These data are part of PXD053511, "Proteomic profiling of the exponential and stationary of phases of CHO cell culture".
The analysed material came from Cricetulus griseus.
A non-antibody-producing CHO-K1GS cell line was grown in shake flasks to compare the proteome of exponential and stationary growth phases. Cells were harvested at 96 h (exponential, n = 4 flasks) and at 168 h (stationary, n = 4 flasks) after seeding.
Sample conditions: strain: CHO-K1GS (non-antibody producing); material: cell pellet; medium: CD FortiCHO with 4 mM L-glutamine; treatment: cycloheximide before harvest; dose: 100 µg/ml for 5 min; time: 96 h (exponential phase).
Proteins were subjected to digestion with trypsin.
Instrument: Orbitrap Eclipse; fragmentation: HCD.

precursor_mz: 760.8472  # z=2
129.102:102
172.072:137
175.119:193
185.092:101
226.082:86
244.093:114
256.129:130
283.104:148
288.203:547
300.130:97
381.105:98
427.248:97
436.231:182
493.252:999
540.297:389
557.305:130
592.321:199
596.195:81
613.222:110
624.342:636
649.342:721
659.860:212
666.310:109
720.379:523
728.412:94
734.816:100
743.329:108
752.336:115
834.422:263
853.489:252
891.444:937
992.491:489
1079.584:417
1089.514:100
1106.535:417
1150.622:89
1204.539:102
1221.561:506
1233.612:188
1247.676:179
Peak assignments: {"175.12": "y1+ +R", "436.23": "y4+ +GGF", "493.25": "y5+ +G", "592.32": "y6+ +V", "649.34": "y7+ +G", "720.38": "y8+ +A", "834.42": "y9+ +N", "891.44": "y10+ +G", "992.49": "y11+ +T", "1106.54": "y12+ +N", "1221.56": "y13+ +D", "172.07": "b2+ +GN", "300.13": "b3+ +Q", "1089.51": "y12-NH3+", "1204.54": "y13-NH3+", "666.31": "y14-H2O++", "283.10": "b3-NH3+", "613.22": "b6-NH3+", "752.34": "prec-NH3++", "244.09": "int(QD)"}
Ranked matches:
1) GNQDNTGNAGVGGGFR (99%)
Mods: none
Elemental formula: C60H93N23O24
Calculated mass: 1519.6764 Da
Precursor mass error: +2.3 ppm
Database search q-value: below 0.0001
Residues the ladder does not order: G1-N2, G13-F15